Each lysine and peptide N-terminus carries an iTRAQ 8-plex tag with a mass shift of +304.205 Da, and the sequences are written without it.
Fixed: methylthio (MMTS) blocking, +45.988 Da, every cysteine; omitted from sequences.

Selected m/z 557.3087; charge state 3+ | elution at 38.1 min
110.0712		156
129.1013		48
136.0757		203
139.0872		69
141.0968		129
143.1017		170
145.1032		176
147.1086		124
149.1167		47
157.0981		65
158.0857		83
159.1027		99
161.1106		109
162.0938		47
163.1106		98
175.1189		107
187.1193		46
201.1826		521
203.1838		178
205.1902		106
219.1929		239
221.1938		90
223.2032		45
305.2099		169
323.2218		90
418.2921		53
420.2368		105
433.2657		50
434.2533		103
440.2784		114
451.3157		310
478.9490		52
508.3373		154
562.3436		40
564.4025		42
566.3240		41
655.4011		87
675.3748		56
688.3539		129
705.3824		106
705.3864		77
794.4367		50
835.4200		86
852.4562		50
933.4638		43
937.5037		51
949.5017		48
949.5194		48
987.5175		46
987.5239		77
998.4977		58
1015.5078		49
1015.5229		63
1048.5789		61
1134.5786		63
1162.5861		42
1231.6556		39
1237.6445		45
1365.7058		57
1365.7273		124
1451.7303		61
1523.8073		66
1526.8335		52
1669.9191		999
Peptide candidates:
1. ERDFYFGK 99%
Theoretical neutral mass: 1668.9085 Da | Precursor mass error: -2.5 ppm | Matched intensity: 38% | Cleavages seen: 6 of 7 | Neutral mass: 1668.904 Da | Order not shown by the fragments: R2-D3
Peak assignments:
110.0712		156 (unassigned)
129.1013		48 (unassigned)
136.0757		203 (immonium Y)
139.0872		69 (unassigned)
141.0968		129 (unassigned)
143.1017		170 (unassigned)
145.1032		176 (unassigned)
147.1086		124 (unassigned)
149.1167		47 (unassigned)
157.0981		65 (unassigned)
158.0857		83 (unassigned)
159.1027		99 (unassigned)
161.1106		109 (unassigned)
162.0938		47 (unassigned)
163.1106		98 (unassigned)
175.1189		107 (unassigned)
187.1193		46 (unassigned)
201.1826		521 (unassigned)
203.1838		178 (unassigned)
205.1902		106 (unassigned)
219.1929		239 (unassigned)
221.1938		90 (unassigned)
223.2032		45 (unassigned)
305.2099		169 (tag ion)
323.2218		90 (unassigned)
418.2921		53 (unassigned)
420.2368		105 (unassigned)
433.2657		50 (unassigned)
434.2533		103 (b1)
440.2784		114 (unassigned)
451.3157		310 (y1)
478.9490		52 (unassigned)
508.3373		154 (y2)
562.3436		40 (unassigned)
564.4025		42 (unassigned)
566.3240		41 (unassigned)
655.4011		87 (y3)
675.3748		56 (unassigned)
688.3539		129 (b3-NH3)
705.3824		106 (b3)
705.3864		77 (unassigned)
794.4367		50 (unassigned)
835.4200		86 (b4-NH3)
852.4562		50 (b4)
933.4638		43 (unassigned)
937.5037		51 (unassigned)
949.5017		48 (unassigned)
949.5194		48 (unassigned)
987.5175		46 (a5)
987.5239		77 (unassigned)
998.4977		58 (b5-NH3)
1015.5078		49 (b5)
1015.5229		63 (unassigned)
1048.5789		61 (unassigned)
1134.5786		63 (a6)
1162.5861		42 (b6)
1231.6556		39 (unassigned)
1237.6445		45 (unassigned)
1365.7058		57 (unassigned)
1365.7273		124 (unassigned)
1451.7303		61 (unassigned)
1523.8073		66 (unassigned)
1526.8335		52 (unassigned)
1669.9191		999 (parent)

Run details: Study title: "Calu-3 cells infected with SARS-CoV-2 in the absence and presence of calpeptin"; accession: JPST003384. The sample was sourced from Homo sapiens. Cell lysate proteins digested and fractionated (apparently cation exchange, CEX fractions); 85 min LC gradient on a TripleTOF 5600. The enzyme used for digestion was trypsin. Data acquired on TripleTOF 5600.